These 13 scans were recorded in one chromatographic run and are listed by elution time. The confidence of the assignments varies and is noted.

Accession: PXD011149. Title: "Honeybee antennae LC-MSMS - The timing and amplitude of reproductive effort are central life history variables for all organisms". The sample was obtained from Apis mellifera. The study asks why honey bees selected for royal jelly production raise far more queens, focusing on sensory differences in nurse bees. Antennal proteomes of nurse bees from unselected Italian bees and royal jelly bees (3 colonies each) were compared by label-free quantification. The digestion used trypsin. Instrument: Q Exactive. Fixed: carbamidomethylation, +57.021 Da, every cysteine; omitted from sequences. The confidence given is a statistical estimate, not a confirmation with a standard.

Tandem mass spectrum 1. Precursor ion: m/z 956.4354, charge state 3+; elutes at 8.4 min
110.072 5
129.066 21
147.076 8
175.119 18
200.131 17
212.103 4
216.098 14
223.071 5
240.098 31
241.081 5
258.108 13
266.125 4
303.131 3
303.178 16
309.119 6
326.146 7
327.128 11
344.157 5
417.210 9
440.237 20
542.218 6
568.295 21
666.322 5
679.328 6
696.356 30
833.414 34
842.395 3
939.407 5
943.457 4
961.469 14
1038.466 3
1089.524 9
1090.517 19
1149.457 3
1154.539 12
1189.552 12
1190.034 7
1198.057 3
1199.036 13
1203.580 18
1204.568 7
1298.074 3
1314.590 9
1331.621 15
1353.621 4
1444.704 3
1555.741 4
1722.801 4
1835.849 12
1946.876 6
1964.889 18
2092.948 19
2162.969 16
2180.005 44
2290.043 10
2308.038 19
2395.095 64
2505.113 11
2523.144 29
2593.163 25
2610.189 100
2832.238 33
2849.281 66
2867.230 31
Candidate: no reliable match

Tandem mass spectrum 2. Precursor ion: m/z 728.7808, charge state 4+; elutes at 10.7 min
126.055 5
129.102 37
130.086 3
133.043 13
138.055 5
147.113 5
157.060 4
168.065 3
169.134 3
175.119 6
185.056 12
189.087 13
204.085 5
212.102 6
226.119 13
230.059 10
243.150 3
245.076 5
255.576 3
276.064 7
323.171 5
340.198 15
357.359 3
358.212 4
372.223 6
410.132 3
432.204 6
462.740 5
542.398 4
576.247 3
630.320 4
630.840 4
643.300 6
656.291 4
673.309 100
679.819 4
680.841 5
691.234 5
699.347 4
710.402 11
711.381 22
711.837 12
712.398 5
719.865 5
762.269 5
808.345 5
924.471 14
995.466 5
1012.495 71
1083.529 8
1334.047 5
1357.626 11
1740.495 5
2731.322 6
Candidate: CDGDKDCADGSDEENCAPNKPGSPCR with an M+1 precursor
Confidence in the match: very likely, 90%
PTMs: only the fixed ones | Matched intensity: 50% | Backbone bonds with an ion: 10 of 25 | Order taken from the database: C1-D2, G3-D6, C7-D12, N15-C16, P18-K20, G22-S23, P24-C25
Fragment matches:
| m/z | ion |
|---|---|
| 175.119 | y1 |
| 432.204 | y3 |
| 576.247 | y5 |
| 673.309 | y6 |
| 1012.495 | y9 |
| 1083.529 | y10 |
| 1357.626 | y12 |
| 808.345 | y14^2+ |
| 276.064 | b2 |
| 691.234 | b6 |
| 656.291 | y6-NH3 |
| 995.466 | y9-NH3 |
| 133.043 | a1 |
| 212.102 | internal PN |
| 245.076 | internal DE |
| 340.198 | internal PNK |

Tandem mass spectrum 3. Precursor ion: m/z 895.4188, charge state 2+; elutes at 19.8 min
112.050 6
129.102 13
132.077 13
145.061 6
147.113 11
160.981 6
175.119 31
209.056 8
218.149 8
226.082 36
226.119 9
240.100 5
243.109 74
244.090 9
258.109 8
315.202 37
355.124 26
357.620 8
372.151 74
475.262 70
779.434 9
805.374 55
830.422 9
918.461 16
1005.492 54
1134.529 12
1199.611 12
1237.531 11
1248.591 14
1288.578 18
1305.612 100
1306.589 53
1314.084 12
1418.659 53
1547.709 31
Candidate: NQEIGNESINTN[+0.9840]GTAAR
Confidence in the match: very likely, 95%
PTMs: deamidation on N12 | Mass error: -0.4 ppm | Matched intensity: 74% | Backbone bonds with an ion: 10 of 16 | Order taken from the database: N1-Q2, N10-N12, G13-A16
Fragment matches:
| m/z | ion |
|---|---|
| 175.119 | y1 |
| 475.262 | y5 |
| 805.374 | y8 |
| 918.461 | y9 |
| 1005.492 | y10 |
| 1134.529 | y11 |
| 1248.591 | y12 |
| 1305.612 | y13 |
| 1418.659 | y14 |
| 1547.709 | y15 |
| 243.109 | b2 |
| 372.151 | b3 |
| 1288.578 | y13-NH3 |
| 226.082 | b2-NH3 |
| 355.124 | b3-NH3 |
| 244.090 | internal NE |
| 258.109 | internal QE |

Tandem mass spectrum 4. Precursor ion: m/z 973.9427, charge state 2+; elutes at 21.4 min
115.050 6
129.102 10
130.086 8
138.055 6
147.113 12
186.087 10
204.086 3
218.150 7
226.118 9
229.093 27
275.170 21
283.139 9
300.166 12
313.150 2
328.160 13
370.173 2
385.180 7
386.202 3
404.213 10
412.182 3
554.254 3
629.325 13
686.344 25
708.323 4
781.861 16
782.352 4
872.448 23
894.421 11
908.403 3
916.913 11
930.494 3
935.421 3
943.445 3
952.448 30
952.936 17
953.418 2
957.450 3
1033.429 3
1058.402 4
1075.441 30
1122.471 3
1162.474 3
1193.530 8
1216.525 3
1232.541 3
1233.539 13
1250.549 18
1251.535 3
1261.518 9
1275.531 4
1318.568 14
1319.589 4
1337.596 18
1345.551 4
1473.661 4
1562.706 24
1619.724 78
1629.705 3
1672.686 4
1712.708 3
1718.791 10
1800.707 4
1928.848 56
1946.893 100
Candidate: no reliable match

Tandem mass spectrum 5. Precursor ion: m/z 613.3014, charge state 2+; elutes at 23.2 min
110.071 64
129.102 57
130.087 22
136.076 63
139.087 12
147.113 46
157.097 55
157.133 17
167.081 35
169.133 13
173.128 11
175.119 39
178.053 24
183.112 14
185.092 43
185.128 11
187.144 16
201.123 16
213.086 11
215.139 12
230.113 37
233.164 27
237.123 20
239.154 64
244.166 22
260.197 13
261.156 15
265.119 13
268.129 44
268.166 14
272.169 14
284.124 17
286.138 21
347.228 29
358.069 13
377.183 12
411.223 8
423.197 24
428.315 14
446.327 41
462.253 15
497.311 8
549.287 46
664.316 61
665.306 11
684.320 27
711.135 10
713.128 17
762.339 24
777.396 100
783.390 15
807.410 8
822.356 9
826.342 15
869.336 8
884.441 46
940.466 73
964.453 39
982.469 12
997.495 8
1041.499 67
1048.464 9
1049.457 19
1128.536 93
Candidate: PSTYLDSDSLK
Confidence in the match: near certain, 99%
PTMs: none | Mass error: +0.7 ppm | Matched intensity: 54% | Backbone bonds with an ion: 10 of 10 | Order taken from the database: none
Fragment matches:
| m/z | ion |
|---|---|
| 147.113 | y1 |
| 260.197 | y2 |
| 347.228 | y3 |
| 462.253 | y4 |
| 549.287 | y5 |
| 664.316 | y6 |
| 777.396 | y7 |
| 940.466 | y8 |
| 1041.499 | y9 |
| 1128.536 | y10 |
| 185.092 | b2 |
| 286.138 | b3 |
| 129.102 | y1-H2O |
| 130.087 | y1-NH3 |
| 167.081 | b2-H2O |
| 268.129 | b3-H2O |
| 157.097 | a2 |
| 173.128 | internal SL-CO |
| 183.112 | internal SL-H2O |
| 201.123 | internal SL |
| 237.123 | internal TY-CO |
| 265.119 | internal TY |
| 136.076 | imm(Y) |

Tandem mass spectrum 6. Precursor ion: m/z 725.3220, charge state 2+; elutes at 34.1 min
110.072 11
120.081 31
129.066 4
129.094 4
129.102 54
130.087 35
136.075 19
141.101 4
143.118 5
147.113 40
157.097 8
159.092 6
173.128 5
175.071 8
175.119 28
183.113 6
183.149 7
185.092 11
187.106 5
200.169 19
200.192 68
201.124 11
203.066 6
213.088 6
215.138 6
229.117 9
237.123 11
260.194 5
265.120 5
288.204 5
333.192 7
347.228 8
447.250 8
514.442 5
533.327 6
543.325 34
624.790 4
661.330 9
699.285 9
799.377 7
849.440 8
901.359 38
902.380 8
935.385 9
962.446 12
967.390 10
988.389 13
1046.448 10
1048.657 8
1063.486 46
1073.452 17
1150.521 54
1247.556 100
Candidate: SDPSTYLDSDSLK and a sodium ion in place of a proton (+21.982 Da), position not fixed by the fragments
Confidence in the match: very likely, 90%
Fragment matches:
| m/z | ion |
|---|---|
| 147.113 | y1 |
| 260.194 | y2 |
| 347.228 | y3 |
| 799.377 | y7 |
| 962.446 | y8 |
| 1063.486 | y9 |
| 1150.521 | y10 |
| 1247.556 | y11 |
| 203.066 | b2 |
| 901.359 | b8 |
| 988.389 | b9 |
| 129.102 | y1-H2O |
| 130.087 | y1-NH3 |
| 1046.448 | y9-NH3 |
| 175.071 | a2 |
| 157.097 | internal PS-CO |
| 173.128 | internal SL-CO |
| 183.113 | internal SL-H2O |
| 185.092 | internal PS |
| 201.124 | internal SL |
| 213.088 | internal DP |
| 136.075 | imm(Y) |

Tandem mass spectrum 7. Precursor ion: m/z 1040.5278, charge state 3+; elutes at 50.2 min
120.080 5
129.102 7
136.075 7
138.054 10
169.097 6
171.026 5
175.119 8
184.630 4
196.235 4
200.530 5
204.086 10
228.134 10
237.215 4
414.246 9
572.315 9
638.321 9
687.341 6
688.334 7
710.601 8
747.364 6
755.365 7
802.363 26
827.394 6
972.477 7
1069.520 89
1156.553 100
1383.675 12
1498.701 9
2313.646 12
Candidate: SPNANSALIINTQPAQNNISPAVDDSAPAAR with an M+2 precursor
Confidence in the match: very likely, 85%
PTMs: none | Matched intensity: 73% | Backbone bonds with an ion: 10 of 30 | Order taken from the database: S1-L8, I9-N17, N18-I19, A22-V23, S26-A27, P28-A30
Fragment matches:
| m/z | ion |
|---|---|
| 175.119 | y1 |
| 414.246 | y4 |
| 572.315 | y6 |
| 687.341 | y7 |
| 802.363 | y8 |
| 972.477 | y10 |
| 1069.520 | y11 |
| 1156.553 | y12 |
| 1383.675 | y14 |
| 755.365 | b8 |
| 169.097 | internal PA |
| 228.134 | internal IN |
| 638.321 | internal PAQNNI |

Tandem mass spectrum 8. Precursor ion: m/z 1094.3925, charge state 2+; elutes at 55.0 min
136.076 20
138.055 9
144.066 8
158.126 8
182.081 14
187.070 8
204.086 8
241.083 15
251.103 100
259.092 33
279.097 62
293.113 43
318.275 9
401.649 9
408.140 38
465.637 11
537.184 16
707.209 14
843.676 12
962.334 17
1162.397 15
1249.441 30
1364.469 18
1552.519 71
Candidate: DYEEVGMDSAEGEGEGAEEY plus a sodium ion in place of a proton (+21.982 Da), site not determined
Confidence in the match: toss-up, 40%
Fragment matches:
| m/z | ion |
|---|---|
| 182.081 | y1 |
| 962.334 | y9 |
| 1162.397 | y11 |
| 1249.441 | y12 |
| 1364.469 | y13 |
| 1552.519 | y15 |
| 279.097 | b2 |
| 408.140 | b3 |
| 537.184 | b4 |
| 293.113 | y2-H2O |
| 251.103 | a2 |
| 187.070 | internal EG |
| 241.083 | internal EE-H2O |
| 259.092 | internal EE |
| 136.076 | imm(Y) |

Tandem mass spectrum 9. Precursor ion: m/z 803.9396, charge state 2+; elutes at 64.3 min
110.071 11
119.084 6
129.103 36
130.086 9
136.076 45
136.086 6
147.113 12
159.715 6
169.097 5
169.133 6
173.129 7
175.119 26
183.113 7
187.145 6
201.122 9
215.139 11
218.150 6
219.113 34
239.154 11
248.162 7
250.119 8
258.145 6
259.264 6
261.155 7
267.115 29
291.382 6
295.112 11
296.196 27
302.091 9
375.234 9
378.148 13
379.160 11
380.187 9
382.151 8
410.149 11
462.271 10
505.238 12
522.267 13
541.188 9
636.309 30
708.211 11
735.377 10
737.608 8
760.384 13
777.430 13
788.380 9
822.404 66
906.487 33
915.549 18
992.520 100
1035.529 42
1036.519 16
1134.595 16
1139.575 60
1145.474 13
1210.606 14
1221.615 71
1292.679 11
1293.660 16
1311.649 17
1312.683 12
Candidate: VTLASVEETSTLLSR with an M+1 precursor
Confidence in the match: near certain, 99%
PTMs: none | Matched intensity: 25% | Backbone bonds with an ion: 8 of 14 | Order taken from the database: V1-T2, E8-L12, L13-S14
Fragment matches:
| m/z | ion |
|---|---|
| 175.119 | y1 |
| 375.234 | y3 |
| 906.487 | y8 |
| 1035.529 | y9 |
| 1134.595 | y10 |
| 1221.615 | y11 |
| 1292.679 | y12 |
| 201.122 | b2 |
| 183.113 | b2-H2O |
| 296.196 | b3-H2O |
| 173.129 | a2 |
| 258.145 | internal ASV |

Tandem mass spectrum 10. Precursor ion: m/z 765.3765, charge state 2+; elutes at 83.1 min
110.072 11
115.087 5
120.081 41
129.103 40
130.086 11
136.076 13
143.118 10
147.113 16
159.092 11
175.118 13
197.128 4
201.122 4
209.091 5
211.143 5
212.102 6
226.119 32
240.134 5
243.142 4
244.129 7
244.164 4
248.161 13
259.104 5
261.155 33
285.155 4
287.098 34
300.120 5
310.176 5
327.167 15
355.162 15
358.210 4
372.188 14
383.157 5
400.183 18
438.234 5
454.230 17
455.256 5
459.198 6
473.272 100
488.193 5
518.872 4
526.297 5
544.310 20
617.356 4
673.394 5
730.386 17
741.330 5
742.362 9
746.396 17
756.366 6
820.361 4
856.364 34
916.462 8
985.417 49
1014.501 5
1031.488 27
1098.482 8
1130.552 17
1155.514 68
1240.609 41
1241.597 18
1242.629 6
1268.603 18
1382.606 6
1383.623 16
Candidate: N[+0.9840]GNLVDWWAPQTK
Confidence in the match: very likely, 85%
Not ruled out: NGN[+0.9840]LVDWWAPQTK (long shot, 10%)
Localization is not certain.
PTMs: deamidation on N1 | Mass error: +4.8 ppm | Matched intensity: 43% | Backbone bonds with an ion: 9 of 12 | Order taken from the database: N1-N3, P10-Q11
Fragment matches (top candidate):
| m/z | ion |
|---|---|
| 147.113 | y1 |
| 248.161 | y2 |
| 473.272 | y4 |
| 544.310 | y5 |
| 730.386 | y6 |
| 916.462 | y7 |
| 1031.488 | y8 |
| 1130.552 | y9 |
| 287.098 | b3 |
| 400.183 | b4 |
| 1383.623 | b12 |
| 129.103 | y1-H2O |
| 130.086 | y1-NH3 |
| 358.210 | y3-H2O |
| 455.256 | y4-H2O |
| 526.297 | y5-H2O |
| 383.157 | b4-NH3 |
| 259.104 | a3 |
| 372.188 | a4 |
| 756.366 | p-H2O^2+ |
| 285.155 | internal GNL |
| 327.167 | internal PQT |
| 488.193 | internal DWW |
| 159.092 | imm(W) |

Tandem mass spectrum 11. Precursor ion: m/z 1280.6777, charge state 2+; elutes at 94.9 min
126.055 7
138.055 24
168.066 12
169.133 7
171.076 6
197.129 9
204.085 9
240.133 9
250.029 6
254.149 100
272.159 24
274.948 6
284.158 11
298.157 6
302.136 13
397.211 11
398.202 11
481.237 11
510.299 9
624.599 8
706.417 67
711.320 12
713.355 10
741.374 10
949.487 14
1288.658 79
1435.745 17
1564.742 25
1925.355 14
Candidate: GTIIPVSNTIEFPLENEPVLSYK
Confidence in the match: very likely, 90%
PTMs: none | Mass error: -2.5 ppm | Matched intensity: 66% | Backbone bonds with an ion: 7 of 22 | Order taken from the database: G1-I3, I4-E11, P13-E15, N16-E17, P18-V19, S21-K23
Fragment matches:
| m/z | ion |
|---|---|
| 397.211 | y3 |
| 510.299 | y4 |
| 706.417 | y6 |
| 949.487 | y8 |
| 1288.658 | y11 |
| 1435.745 | y12 |
| 272.159 | b3 |
| 254.149 | b3-H2O |
| 169.133 | internal PV-CO |
| 197.129 | internal PV |
| 284.158 | internal PVS |
| 398.202 | internal PVSN |

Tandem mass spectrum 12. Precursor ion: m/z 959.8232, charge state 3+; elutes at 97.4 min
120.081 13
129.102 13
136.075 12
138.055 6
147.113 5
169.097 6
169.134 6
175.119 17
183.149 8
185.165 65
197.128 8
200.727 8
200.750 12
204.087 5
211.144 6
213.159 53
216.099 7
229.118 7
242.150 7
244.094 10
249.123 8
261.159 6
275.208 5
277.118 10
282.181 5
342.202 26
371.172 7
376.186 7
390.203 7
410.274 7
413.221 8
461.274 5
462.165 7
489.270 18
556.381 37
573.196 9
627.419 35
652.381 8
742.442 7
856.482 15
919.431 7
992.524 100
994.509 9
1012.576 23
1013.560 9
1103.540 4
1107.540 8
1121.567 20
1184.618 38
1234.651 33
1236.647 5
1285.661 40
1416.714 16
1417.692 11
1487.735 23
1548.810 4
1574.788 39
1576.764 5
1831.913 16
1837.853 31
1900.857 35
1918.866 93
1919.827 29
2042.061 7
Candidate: IVMSMLCPIGPESNILEPNELQVHR with an M+1 precursor
Confidence in the match: very likely, 90%
PTMs: only the fixed ones | Matched intensity: 30% | Backbone bonds with an ion: 9 of 24 | Order taken from the database: I1-V2, M3-C7, P8-I9, G10-E12, S13-I15, P18-E20, L21-H24
Fragment matches:
| m/z | ion |
|---|---|
| 175.119 | y1 |
| 652.381 | y5 |
| 992.524 | y8 |
| 1121.567 | y9 |
| 1234.651 | y10 |
| 1548.810 | y13 |
| 1831.913 | y16 |
| 2042.061 | y18 |
| 213.159 | b2 |
| 413.221 | b4-H2O |
| 185.165 | a2 |
| 371.172 | internal LCP |

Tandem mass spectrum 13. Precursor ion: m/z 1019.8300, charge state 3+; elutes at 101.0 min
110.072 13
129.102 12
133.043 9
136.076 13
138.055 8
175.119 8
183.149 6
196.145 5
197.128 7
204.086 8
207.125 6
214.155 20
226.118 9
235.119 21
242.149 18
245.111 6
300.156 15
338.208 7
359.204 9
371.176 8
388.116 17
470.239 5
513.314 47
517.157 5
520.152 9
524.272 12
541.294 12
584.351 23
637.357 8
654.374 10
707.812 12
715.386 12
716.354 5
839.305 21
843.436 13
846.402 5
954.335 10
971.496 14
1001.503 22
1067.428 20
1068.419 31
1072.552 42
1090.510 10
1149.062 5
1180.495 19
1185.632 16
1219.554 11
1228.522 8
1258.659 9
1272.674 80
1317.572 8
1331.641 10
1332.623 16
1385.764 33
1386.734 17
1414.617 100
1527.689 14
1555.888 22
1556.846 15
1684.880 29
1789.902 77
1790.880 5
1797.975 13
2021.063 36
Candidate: EVCENKPLCVISVLPHILDCQSECR with an M+2 precursor
Confidence in the match: very likely, 85%
PTMs: only the fixed ones | Matched intensity: 22% | Backbone bonds with an ion: 8 of 24 | Order taken from the database: E1-V13, C20-C24
Fragment matches:
| m/z | ion |
|---|---|
| 175.119 | y1 |
| 839.305 | y6 |
| 954.335 | y7 |
| 1067.428 | y8 |
| 1180.495 | y9 |
| 1317.572 | y10 |
| 1414.617 | y11 |
| 707.812 | y11^2+ |
| 1527.689 | y12 |
| 371.176 | internal PLC |
| 470.239 | internal PLCV |
| 110.072 | imm(H) |
| 133.043 | imm(C(cam)) |